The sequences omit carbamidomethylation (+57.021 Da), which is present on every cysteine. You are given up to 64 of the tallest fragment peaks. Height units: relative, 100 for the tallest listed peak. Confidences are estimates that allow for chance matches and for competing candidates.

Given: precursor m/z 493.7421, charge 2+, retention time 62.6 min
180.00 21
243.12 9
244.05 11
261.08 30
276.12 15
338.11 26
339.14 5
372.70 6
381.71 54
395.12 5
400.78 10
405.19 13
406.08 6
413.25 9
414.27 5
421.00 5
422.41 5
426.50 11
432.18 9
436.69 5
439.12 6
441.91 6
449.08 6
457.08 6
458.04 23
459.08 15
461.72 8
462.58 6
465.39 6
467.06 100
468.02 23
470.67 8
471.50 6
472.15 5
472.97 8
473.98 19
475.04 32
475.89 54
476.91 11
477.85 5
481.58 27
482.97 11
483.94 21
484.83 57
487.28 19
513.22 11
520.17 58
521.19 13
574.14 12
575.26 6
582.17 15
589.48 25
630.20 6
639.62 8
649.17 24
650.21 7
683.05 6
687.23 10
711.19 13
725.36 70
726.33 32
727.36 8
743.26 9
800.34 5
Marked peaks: 276.12 -> y2 +TR; 405.19 -> y3 +E; 520.17 -> y4 +D; 649.17 -> y5 +E; 381.71 -> y6++ +L; 338.11 -> b3 +[-17.0265]-QIL; 467.06 -> b4 +E; 582.17 -> b5 +D; 711.19 -> b6 +E; 449.08 -> b4-H2O; 439.12 -> a4; 484.83 -> precursor-H2O++; 468.02 -> b4 13C; 521.19 -> y4 13C; 650.21 -> y5 13C
Interpretation: [-17.0265]-QILEDETR - 90%
Mods: cyclisation to pyroglutamate on the N-terminus | Elemental formula: C41H67N11O17 | Measured neutral mass: 985.470 Da

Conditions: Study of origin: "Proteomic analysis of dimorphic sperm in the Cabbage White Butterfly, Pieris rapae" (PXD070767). Sample species: Pieris rapae rapae. Sperm from ejaculatory duct separated by panning in PBS with protease inhibitor, pelleted; tryptic peptides on 50 cm PepMap C18, 240 min gradient, Orbitrap Fusion Lumos DDA positive mode, CID MS2; label-free quantification in Proteome Discoverer 2.4. Experimental condition: health: wild-caught adult male. Digest: trypsin. These are CID spectra acquired on Orbitrap Fusion Lumos. Fragments were measured at unit resolution, so match them within 0.5 m/z.